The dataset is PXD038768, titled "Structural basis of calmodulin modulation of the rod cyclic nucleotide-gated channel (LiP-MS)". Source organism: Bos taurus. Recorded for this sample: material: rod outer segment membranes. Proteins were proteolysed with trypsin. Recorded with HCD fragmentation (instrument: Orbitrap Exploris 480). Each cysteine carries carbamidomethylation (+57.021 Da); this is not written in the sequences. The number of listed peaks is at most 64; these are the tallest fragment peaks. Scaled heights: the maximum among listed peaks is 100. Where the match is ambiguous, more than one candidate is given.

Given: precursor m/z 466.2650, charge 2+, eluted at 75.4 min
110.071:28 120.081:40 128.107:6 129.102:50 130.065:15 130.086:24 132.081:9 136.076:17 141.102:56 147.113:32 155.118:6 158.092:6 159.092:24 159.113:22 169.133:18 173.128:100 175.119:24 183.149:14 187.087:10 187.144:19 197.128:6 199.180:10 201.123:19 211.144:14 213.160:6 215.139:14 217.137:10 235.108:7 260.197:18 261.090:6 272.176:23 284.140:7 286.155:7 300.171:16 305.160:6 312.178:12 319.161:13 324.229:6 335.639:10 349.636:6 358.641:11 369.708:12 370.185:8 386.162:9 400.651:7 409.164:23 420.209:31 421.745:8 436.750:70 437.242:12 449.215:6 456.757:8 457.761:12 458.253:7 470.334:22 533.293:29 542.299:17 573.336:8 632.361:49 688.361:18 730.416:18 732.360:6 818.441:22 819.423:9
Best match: IWVLTGDK [99%]
Mods: none
Formula: C44H70N10O12
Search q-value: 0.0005
Measured neutral mass: 930.515 Da
Order not fixed by the main ion series: G6-D7
What each peak is:
129.10  y1-H2O+
130.09  y1-NH3+
147.11  y1+
159.09  imm(W)
272.18  a2+
300.17  b2+
319.16  y3+
420.21  y4+
533.29  y5+
632.36  y6+
818.44  y7+